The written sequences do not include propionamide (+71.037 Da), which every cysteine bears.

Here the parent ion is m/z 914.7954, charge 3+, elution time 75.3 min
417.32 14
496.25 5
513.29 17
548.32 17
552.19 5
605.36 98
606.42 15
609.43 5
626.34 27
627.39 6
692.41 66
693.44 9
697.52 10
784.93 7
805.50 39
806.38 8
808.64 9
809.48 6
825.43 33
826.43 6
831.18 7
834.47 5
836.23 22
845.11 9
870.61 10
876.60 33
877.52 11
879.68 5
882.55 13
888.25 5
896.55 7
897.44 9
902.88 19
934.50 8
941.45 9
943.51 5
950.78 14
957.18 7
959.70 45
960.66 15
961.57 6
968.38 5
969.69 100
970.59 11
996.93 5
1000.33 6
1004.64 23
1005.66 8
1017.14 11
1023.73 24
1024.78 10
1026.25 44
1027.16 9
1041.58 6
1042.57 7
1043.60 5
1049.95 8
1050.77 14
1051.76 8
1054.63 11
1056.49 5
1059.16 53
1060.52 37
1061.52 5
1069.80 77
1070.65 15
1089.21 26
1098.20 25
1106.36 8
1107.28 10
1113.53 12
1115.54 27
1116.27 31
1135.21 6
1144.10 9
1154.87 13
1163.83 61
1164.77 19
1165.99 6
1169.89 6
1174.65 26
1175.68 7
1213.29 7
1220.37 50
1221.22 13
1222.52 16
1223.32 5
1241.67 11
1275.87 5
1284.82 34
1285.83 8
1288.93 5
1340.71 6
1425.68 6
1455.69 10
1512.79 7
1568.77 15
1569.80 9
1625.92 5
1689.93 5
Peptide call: DAINVIAQGGDGGTADIGLQALSGMLER (secure, 99%)
Mods: none
Share of listed intensity explained: 73%
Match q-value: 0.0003
Measured neutral mass: 2741.364 Da
Order not shown by the fragments: D1-I3, N4-V5, G12-A15
Fragment assignments: 417.32 y3 +LER; 548.32 y4 +M; 605.36 y5 +G; 692.41 y6 +S; 805.50 y7 +L; 876.60 y8 +A; 1004.64 y9 +Q; 1174.65 y11 +GL; 845.11 y17++; 902.88 y18++ +D; 959.70 y20++ +GG; 1023.73 y21++ +Q; 1059.16 y22++ +A; 1115.54 y23++ +I; 1222.52 y25++ +NV; 513.29 b5; 697.52 b7 +IA; 825.43 b8 +Q; 882.55 b9 +G; 1054.63 b11 +GD; 1340.71 b15; 1455.69 b16 +D; 1568.77 b17 +I; 784.93 b17++; 1625.92 b18 +G; 969.69 b21++ +LQA; 1026.25 b22++ +L; 1069.80 b23++ +S; 1098.20 b24++ +G; 1163.83 b25++ +M; 1220.37 b26++ +L; 1284.82 b27++ +E; 1213.29 y25-H2O++; 496.25 b5-NH3; 609.43 b6-NH3; 1017.14 b22-H2O++; 1060.52 b23-H2O++; 1089.21 b24-H2O++; 1154.87 b25-H2O++; 1275.87 b27-H2O++; 626.34 b6 or b14-H2O++; 606.42 y5 iso1; 693.44 y6 iso1; 806.38 y7 iso1; 826.43 b8 iso1; 877.52 y8 iso1; 1005.66 y9 iso1; 1175.68 y11 iso1; 1569.80 b17 iso1

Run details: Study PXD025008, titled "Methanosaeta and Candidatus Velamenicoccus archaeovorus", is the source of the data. Digestion enzyme: trypsin. The peptide ions were fragmented by CID; the mass spectrometer was LTQ Orbitrap Velos. MS2 resolution: low (0.5 m/z tolerance).